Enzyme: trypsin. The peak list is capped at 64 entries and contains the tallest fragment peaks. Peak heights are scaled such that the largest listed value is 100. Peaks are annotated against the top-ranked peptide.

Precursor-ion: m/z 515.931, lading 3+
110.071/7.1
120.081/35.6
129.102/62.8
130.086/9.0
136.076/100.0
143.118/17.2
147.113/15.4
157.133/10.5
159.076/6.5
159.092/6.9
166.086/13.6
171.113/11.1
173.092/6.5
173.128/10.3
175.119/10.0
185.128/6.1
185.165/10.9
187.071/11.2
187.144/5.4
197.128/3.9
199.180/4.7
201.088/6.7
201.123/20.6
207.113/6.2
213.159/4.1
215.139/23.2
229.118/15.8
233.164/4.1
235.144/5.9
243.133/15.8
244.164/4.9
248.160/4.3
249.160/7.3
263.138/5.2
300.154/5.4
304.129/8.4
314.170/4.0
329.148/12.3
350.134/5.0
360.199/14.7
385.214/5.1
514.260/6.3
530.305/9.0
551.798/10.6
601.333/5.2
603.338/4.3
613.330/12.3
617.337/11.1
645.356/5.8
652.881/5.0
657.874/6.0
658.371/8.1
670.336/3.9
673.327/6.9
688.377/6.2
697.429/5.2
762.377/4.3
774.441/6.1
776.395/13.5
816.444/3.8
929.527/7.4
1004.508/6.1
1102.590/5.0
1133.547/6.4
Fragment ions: 110.07: imm. H, 129.10: y1-H2O, 130.09: y1-NH3, 136.08: imm. Y, 147.11: y1, 215.14: a2, 243.13: b2, 248.16: y2, 300.15: internal EAV, 314.17: b3, 385.21: y3, 514.26: y4, 613.33: y5, 776.40: y6, 1004.51: y8, 1133.55: y9
Candidate peptides: {"IEAVEDLYVEHTK": "99%"}
Modifications: none | Molecular formula: C69H108N16O24 | Explained intensity: 42% | Bonds covered: 10 of 12 | Neutral mass: 1544.771 Da